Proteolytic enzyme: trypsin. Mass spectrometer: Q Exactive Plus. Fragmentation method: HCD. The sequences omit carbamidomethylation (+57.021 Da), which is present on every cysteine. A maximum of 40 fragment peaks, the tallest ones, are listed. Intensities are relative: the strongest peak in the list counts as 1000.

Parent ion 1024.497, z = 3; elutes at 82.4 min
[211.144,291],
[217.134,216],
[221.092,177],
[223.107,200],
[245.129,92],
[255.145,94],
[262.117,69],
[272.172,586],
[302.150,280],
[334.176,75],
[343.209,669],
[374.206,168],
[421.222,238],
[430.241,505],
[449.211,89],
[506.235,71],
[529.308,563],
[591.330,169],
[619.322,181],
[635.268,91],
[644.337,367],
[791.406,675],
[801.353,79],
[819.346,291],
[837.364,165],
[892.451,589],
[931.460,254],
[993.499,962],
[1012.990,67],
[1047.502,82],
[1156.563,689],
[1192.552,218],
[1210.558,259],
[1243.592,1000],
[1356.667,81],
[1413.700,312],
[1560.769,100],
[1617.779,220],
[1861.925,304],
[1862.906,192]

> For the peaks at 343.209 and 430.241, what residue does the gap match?
For a gap of 87.032, the match is serine (S), with residue mass 87.032.

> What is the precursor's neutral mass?
3070.469 Da, obtained as 3 × (m/z − 1.00728).

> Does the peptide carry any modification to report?
Nope.

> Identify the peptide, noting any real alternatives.
GYLDGETTPLYPFGFGLSYTTFDVSAPR
Confidence in the match: firm

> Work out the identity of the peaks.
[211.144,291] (int. PL),
[217.134,216] (int. PF-CO),
[221.092,177] (b2),
[223.107,200] (n/a),
[245.129,92] (int. PF),
[255.145,94] (y2-NH3),
[262.117,69] (int. GFG),
[272.172,586] (y2),
[302.150,280] (int. PFG),
[334.176,75] (b3),
[343.209,669] (y3),
[374.206,168] (int. PLY),
[421.222,238] (n/a),
[430.241,505] (y4),
[449.211,89] (n/a),
[506.235,71] (n/a),
[529.308,563] (y5),
[591.330,169] (n/a),
[619.322,181] (int. PFGFGL),
[635.268,91] (b6),
[644.337,367] (y6),
[791.406,675] (y7),
[801.353,79] (n/a),
[819.346,291] (b8-H2O),
[837.364,165] (b8),
[892.451,589] (y8),
[931.460,254] (y17 2+),
[993.499,962] (y9),
[1012.990,67] (y18 2+),
[1047.502,82] (b10),
[1156.563,689] (y10),
[1192.552,218] (b11-H2O),
[1210.558,259] (b11),
[1243.592,1000] (y11),
[1356.667,81] (y12),
[1413.700,312] (y13),
[1560.769,100] (y14),
[1617.779,220] (y15),
[1861.925,304] (y17),
[1862.906,192] (n/a)

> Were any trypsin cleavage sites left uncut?
None were missed.